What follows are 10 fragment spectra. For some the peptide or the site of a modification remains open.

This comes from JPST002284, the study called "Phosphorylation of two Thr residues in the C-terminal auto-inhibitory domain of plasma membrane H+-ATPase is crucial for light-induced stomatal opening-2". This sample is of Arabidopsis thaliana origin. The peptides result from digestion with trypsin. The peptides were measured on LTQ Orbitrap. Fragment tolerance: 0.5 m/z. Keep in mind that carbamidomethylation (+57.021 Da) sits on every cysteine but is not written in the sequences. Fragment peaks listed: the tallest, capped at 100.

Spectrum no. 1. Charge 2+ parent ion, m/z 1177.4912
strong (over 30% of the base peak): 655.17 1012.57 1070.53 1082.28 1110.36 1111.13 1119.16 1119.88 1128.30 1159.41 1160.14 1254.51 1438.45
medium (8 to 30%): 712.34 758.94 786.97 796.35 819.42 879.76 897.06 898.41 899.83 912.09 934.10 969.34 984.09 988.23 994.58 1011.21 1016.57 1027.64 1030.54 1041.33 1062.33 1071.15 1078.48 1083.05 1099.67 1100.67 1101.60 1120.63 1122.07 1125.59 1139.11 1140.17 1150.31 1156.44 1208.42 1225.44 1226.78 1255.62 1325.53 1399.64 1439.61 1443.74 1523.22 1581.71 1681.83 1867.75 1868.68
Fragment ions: 1110.36: y9 | 1254.51: y11 | 1325.53: y12 | 1438.45: y13 | 1681.83: y15 | 1867.75: y16 | 984.09: y17 2+ | 1099.67: b11 | 1868.68: y17-H3PO4 | 655.17: b7-NH3 | 712.34: b8-NH3 | 898.41: b9-NH3 | 1225.44: b13-H2O | 1070.53: b21-H3PO4 2+ | 1012.57: y18 2+ or y9-H3PO4 | 1156.44: y11-H3PO4 or b12 | 1128.30: prec-H3PO4 2+ | 1100.67: b11 13C | 1255.62: y11 13C | 1439.61: y13 13C
Rank 1: QGSGGVWGWLAGSPQEKDDDS[Phospho]P with an M+1 precursor
Est. probability: 0.75
Other candidates: QGSGGVWGWLAGS[Phospho]PQEKDDDSP with an M+1 precursor (0.20)
These differ only in where the modification sits.
Precursor neutral mass: 2352.968 Da (M+1 peak)

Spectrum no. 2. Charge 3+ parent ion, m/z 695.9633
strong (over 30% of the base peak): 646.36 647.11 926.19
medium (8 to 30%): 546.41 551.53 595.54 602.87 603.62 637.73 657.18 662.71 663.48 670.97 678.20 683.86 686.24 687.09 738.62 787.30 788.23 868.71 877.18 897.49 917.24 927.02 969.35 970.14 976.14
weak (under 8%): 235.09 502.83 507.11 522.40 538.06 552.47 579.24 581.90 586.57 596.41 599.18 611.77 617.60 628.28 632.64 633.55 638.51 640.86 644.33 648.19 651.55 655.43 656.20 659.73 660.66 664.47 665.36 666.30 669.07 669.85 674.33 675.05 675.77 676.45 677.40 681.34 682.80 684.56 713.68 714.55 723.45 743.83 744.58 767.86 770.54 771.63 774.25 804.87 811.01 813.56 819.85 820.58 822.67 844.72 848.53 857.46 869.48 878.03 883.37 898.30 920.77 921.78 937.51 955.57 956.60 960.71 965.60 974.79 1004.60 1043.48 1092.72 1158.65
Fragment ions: 551.53: y5 | 666.30: y6 | 723.45: y7 | 602.87: y11 2+ | 926.19: y17 2+ | 969.35: y18 2+ | 235.09: b2 | 599.18: b6 | 738.62: y14-H3PO4 2+ | 877.18: y17-H3PO4 2+ | 857.46: b17-H3PO4 2+ | 686.24: y12 2+ or a7 | 787.30: y14 2+ or b15-H2O 2+ | 868.71: y15 2+ or b16-H2O 2+ | 897.49: y16 2+ or b17-H2O 2+ | 552.47: y5 13C
Rank 1: FSGGYSDS[Phospho]PREVGDGYGVR with an M+1 precursor
Est. probability: 0.98
Calculated monoisotopic mass: 2083.8637 Da | Precursor neutral mass: 2084.868 Da (M+1 peak)

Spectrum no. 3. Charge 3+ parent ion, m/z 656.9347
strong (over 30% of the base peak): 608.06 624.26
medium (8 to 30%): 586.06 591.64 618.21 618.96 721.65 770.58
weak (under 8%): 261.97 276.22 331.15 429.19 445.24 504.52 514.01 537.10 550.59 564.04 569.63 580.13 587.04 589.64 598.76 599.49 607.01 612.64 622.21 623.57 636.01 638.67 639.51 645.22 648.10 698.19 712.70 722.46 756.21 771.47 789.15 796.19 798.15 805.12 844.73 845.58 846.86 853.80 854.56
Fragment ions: 636.01: y10 2+ | 770.58: y13 2+ | 853.80: y14 2+ | 429.19: b3 | 618.21: b10 2+ | 805.12: y14-H3PO4 2+ | 331.15: b3-H3PO4 | 798.15: b14-H3PO4 2+ | 586.06: y9 2+ or y15-H3PO4 3+ | 721.65: y13-H3PO4 2+ or y12 2+ | 624.26: prec-H3PO4 3+
Rank 1: NFS[Phospho]PGDVS[Phospho]DREAKETR with an M+1 precursor
Est. probability: 0.98
Calculated monoisotopic mass: 1966.7823 Da | Precursor neutral mass: 1967.782 Da (M+1 peak)

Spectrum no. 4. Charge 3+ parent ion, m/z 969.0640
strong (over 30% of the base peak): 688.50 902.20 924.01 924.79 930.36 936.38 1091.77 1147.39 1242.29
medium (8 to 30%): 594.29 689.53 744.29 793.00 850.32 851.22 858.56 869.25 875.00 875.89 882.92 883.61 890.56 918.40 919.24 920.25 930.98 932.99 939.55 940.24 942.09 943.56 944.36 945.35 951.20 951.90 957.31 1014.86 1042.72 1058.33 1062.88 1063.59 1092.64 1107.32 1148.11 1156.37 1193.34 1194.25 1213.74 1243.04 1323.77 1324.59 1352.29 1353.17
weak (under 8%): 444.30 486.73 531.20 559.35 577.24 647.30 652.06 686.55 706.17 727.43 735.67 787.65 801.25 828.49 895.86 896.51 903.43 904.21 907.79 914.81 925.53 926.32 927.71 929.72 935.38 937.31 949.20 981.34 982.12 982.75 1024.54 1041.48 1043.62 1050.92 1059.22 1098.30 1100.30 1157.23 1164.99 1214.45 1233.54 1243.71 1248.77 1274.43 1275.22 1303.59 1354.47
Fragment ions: 688.50: y6 | 787.65: y7 | 858.56: y8 | 793.00: y14 2+ | 924.01: y16 2+ | 1062.88: y18 2+ | 1091.77: y19 2+ | 1156.37: y20 2+ | 1213.74: y21 2+ | 1242.29: y22 2+ | 1323.77: y23 2+ | 882.92: y23 3+ | 1352.29: y24 2+ | 594.29: b6 | 1058.33: b10 | 686.55: y13-H3PO4 2+ | 875.00: y16-H3PO4 2+ | 1042.72: y19-H3PO4 2+ | 577.24: b6-NH3 | 918.40: b17-H3PO4 2+ | 1014.86: b18-H2O 2+ | 850.32: y15 2+ or y23-H3PO4 3+ | 936.38: prec-H3PO4 3+ | 689.53: y6 13C | 1059.22: b10 13C
Rank 1: SNGYGDEGYDFDDSDS[Phospho]EIAVGKENLK with an M+1 precursor
Est. probability: 0.50
Other candidates: SNGYGDEGYDFDDS[Phospho]DSEIAVGKENLK with an M+1 precursor (0.45)
These differ only in where the modification sits.
Precursor neutral mass: 2904.170 Da (M+1 peak)

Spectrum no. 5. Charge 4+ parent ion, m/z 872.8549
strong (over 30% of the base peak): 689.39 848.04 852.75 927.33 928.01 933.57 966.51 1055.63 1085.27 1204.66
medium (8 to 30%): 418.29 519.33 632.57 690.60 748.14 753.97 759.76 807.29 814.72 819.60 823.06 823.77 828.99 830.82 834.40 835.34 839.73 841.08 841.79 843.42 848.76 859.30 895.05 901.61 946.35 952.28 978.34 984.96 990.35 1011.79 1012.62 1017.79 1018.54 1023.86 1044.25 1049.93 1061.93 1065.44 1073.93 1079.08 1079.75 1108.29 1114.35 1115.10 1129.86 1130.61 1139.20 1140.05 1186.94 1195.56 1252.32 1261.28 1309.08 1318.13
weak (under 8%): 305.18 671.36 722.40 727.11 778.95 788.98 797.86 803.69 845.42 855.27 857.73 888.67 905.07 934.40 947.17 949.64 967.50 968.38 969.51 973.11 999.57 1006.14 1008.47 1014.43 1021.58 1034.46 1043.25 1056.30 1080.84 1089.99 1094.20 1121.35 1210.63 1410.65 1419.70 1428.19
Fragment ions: 305.18: y3 | 418.29: y4 | 519.33: y5 | 632.57: y6 | 689.39: y7 | 852.75: y8 | 966.51: y9 | 1079.75: y10 | 1210.63: y11 | 927.33: y17 2+ | 819.60: y23 3+ | 788.98: b13 2+ | 1139.20: b20 2+ | 1204.66: b21 2+ | 1261.28: b22 2+ | 1318.13: b23 2+ | 933.57: b24 3+ | 1428.19: b25 2+ | 990.35: b26 3+ | 1085.27: b29 3+ | 671.36: y7-H2O | 949.64: y9-NH3 | 1008.47: b18-H2O 2+ | 1065.44: b19-H2O 2+ | 1089.99: b20-H3PO4 2+ | 1195.56: b21-H2O 2+ | 1309.08: b23-H2O 2+ | 848.04: prec-H3PO4 4+ | 967.50: y9 13C | 1080.84: y10 13C
Rank 1: EIS[Phospho]HDSS[Phospho]DEEDGDGGKNTNEMLNYGLTIASK with an M+2 precursor
Est. probability: 0.25
Other candidates: EIS[Phospho]HDS[Phospho]SDEEDGDGGKNTNEMLNYGLTIASK with an M+2 precursor (0.25); EISHDS[Phospho]S[Phospho]DEEDGDGGKNTNEMLNYGLTIASK with an M+2 precursor (0.25); EIS[Phospho]HDSSDEEDGDGGKNT[Phospho]NEMLNYGLTIASK with an M+2 precursor (0.10)
These differ only in where the modification sits.
Precursor neutral mass: 3487.390 Da (M+2 peak)

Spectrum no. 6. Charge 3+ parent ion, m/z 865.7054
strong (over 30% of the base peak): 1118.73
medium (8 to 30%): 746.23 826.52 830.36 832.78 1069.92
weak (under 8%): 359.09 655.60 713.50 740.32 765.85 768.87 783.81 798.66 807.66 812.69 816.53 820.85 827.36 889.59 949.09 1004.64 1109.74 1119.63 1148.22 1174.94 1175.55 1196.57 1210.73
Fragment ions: 949.09: y17 2+ | 1069.92: y19 2+ | 1118.73: y20 2+ | 1174.94: y21 2+ | 1210.73: y22 2+ | 359.09: b4 | 826.52: y7-H2O | 1109.74: y20-H2O 2+ | 830.36: y23-H2O 3+ | 746.23: y20 3+ or y7-H3PO4 | 832.78: prec-H3PO4 3+
Rank 1: SSALPIETEYSGEAGEEKS[Phospho]ESEGK with an M+1 precursor
Est. probability: 0.35
Other candidates: SSALPIETEYSGEAGEEKSES[Phospho]EGK with an M+1 precursor (0.35); SSALPIETEYS[Phospho]GEAGEEKSESEGK with an M+1 precursor (0.10)
These differ only in where the modification sits.
Precursor neutral mass: 2594.094 Da (M+1 peak)

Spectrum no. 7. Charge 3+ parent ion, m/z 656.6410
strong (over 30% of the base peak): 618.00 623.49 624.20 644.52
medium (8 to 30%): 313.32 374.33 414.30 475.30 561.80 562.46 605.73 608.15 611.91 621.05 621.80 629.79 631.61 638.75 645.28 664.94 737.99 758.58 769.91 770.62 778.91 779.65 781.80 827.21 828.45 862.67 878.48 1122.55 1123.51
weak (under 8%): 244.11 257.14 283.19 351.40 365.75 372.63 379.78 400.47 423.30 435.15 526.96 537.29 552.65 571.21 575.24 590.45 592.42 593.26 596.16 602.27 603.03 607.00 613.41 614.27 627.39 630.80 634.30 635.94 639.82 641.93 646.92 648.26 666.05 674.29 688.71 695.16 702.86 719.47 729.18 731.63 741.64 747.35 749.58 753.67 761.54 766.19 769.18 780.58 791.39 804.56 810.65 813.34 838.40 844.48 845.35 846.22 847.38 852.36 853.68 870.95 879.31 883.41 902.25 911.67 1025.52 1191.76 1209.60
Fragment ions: 475.30: y4 | 590.45: y5 | 791.39: y7 | 878.48: y8 | 1025.52: y9 | 1122.55: y10 | 561.80: y10 2+ | 1209.60: y11 | 605.73: y11 2+ | 778.91: y14 2+ | 862.67: y15 2+ | 244.11: b2 | 758.58: b6 | 845.35: b7 | 664.94: y12-H2O 2+ | 769.91: y14-H2O 2+ | 313.32: b3-H3PO4 | 828.45: b7-NH3 | 374.33: b7-H3PO4 2+ | 844.48: b8-H3PO4 | 737.99: b13-H2O 2+ | 741.64: b14-H3PO4 2+ | 781.80: b14-NH3 2+ or b14-H2O 2+ | 846.22: b7 13C | 879.31: y8 13C | 1123.51: y10 13C
Rank 1: RSS[Phospho]PLHSPFSSNDSLQK with an M+1 precursor
Est. probability: 0.90
Calculated monoisotopic mass: 1965.8946 Da | Precursor neutral mass: 1966.901 Da (M+1 peak)

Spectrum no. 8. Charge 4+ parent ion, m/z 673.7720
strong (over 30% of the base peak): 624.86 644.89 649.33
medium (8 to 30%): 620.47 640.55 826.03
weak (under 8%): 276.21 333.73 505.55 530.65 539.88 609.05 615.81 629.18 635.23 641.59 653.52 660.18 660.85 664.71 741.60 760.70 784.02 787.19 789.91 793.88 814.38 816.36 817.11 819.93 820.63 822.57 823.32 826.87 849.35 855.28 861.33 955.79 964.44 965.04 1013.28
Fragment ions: 333.73: y5 2+ | 640.55: b14-H3PO4 2+ | 649.33: prec-H3PO4 4+
Rank 1: KS[Phospho]GVSVNSGGNSSHHS[Phospho]NNDDRYGR with an M+1 precursor
Est. probability: 0.10
Other candidates: KS[Phospho]GVSVNSGGNS[Phospho]SHHSNNDDRYGR with an M+1 precursor (0.10); KS[Phospho]GVSVNSGGNSS[Phospho]HHSNNDDRYGR with an M+1 precursor (0.05); KSGVS[Phospho]VNSGGNSSHHS[Phospho]NNDDRYGR with an M+1 precursor (0.05)
These differ only in where the modification sits.
Precursor neutral mass: 2691.059 Da (M+1 peak)

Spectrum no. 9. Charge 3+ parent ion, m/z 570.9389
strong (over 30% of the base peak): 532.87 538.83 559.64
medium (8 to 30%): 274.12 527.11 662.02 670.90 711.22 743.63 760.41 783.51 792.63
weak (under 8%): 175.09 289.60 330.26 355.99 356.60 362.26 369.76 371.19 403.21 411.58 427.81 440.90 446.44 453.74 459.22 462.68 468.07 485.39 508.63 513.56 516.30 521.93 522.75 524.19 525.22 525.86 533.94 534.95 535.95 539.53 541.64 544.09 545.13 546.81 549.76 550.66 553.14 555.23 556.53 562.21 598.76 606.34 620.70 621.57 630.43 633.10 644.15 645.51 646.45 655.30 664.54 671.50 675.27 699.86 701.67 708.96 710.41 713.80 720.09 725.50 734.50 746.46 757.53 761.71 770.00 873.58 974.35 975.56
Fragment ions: no ion series assigned
Rank 1: no reliable match
Precursor neutral mass: 1709.795 Da

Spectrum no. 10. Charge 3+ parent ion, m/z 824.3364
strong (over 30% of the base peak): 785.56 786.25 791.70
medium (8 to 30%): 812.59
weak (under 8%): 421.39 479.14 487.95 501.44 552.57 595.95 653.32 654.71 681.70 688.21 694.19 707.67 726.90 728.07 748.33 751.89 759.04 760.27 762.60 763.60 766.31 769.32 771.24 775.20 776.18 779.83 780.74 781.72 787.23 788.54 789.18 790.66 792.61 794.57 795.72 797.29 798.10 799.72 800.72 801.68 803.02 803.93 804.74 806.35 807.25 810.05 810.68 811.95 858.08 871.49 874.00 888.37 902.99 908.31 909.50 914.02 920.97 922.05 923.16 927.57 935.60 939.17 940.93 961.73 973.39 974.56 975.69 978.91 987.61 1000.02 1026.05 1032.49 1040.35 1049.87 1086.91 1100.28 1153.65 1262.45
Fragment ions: 501.44: y4 | 974.56: y8 | 595.95: y10 2+ | 653.32: y11 2+ | 751.89: y13-H3PO4 2+ | 797.29: b13-H2O 2+ | 791.70: prec-H3PO4 3+ | 975.69: y8 13C
Rank 1: EYGFEEDKS[Phospho]DSEDENDVVRK with an M+1 precursor
Est. probability: 0.98
Calculated monoisotopic mass: 2468.9857 Da | Precursor neutral mass: 2469.987 Da (M+1 peak)